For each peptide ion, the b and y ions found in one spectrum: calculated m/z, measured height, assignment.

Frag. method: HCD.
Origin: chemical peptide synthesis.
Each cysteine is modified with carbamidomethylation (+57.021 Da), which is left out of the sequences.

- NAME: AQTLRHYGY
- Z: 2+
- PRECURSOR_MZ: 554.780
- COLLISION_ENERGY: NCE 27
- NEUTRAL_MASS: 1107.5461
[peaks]
182.081,130 [y1]
200.103,529 [b2]
239.103,160 [y2]
301.151,130 [b3]
354.201,230 [b6^2]
402.166,270 [y3]
404.709,20 [y6^2]
435.733,639 [b7^2]
455.233,350 [y7^2]
464.243,729 [b8^2]
519.262,290 [y8^2]
539.225,130 [y4]
570.336,250 [b5]
695.326,210 [y5]
707.395,809 [b6]
808.410,240 [y6]
870.458,70 [b7]
909.458,999 [y7]
927.480,30 [b8]
1037.516,20 [y8]

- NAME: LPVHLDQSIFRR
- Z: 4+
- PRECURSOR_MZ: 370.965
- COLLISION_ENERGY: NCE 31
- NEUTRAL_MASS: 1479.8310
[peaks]
175.119,280 [y1]
296.190,20 [y4^2]
331.220,10 [y2]
339.706,50 [y5^2]
391.216,999 [y9^3]
403.735,689 [y6^2]
424.239,70 [y10^3]
447.271,20 [b4]
456.590,50 [y11^3]
461.249,549 [y7^2]
478.288,60 [y3]
517.791,939 [y8^2]
586.320,969 [y9^2]
635.854,290 [y10^2]
678.405,30 [y5]
806.463,60 [y6]
921.490,50 [y7]
1034.574,20 [y8]

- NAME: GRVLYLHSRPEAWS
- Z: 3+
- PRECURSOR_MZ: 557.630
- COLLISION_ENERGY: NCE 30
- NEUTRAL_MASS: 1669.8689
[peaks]
106.050,200 [y1]
214.130,10 [b2]
292.129,70 [y2]
420.248,60 [b7^2]
426.282,30 [b4]
463.764,10 [b8^2]
485.230,80 [y8^2]
541.815,80 [b9^2]
589.346,120 [b5]
590.341,40 [b10^2]
654.862,380 [b11^2]
690.381,999 [b12^2]
702.430,190 [b6]
745.363,20 [y6]
783.420,350 [b13^2]
832.395,140 [y7]
969.454,50 [y8]